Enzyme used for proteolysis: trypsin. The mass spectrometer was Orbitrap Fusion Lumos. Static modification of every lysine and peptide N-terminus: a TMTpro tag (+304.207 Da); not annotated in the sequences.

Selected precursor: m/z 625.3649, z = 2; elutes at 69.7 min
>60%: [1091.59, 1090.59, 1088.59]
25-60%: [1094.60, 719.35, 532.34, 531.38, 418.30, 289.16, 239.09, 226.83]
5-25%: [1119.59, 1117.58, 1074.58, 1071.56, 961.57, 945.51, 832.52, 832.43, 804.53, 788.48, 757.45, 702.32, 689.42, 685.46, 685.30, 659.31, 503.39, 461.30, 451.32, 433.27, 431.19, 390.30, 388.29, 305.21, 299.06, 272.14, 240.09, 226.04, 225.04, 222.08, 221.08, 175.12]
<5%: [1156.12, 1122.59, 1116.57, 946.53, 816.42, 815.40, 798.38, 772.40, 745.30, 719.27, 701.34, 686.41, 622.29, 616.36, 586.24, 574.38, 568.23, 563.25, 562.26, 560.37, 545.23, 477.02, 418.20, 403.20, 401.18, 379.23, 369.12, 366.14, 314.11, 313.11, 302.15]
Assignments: 175.12 [y1], 289.16 [y2], 418.20 [y3], 622.29 [y5], 719.35 [y6], 832.43 [y7], 418.30 [b1], 531.38 [b2], 685.46 [b4], 832.52 [b5], 961.57 [b6], 272.14 [y2-NH3], 401.18 [y3-NH3], 701.34 [y6-H2O], 702.32 [y6-NH3], 815.40 [y7-NH3], 390.30 [a1], 503.39 [a2], 804.53 [a5], 616.36 [precursor-H2O²⁺], 302.15 [internal PGF], 431.19 [internal PGFE], 545.23 [internal PGFEN], 305.21 [tag ion]
Candidate peptides: {"ILPGFENR": "99%"}
Mods: only the fixed ones
Formula: C51[13C]7H93N13[15N]2O15
Precursor mass error: +0.1 ppm
Explained intensity: 34%
Bond coverage: 7 of 7
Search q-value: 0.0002
Residues whose order the peaks leave open: none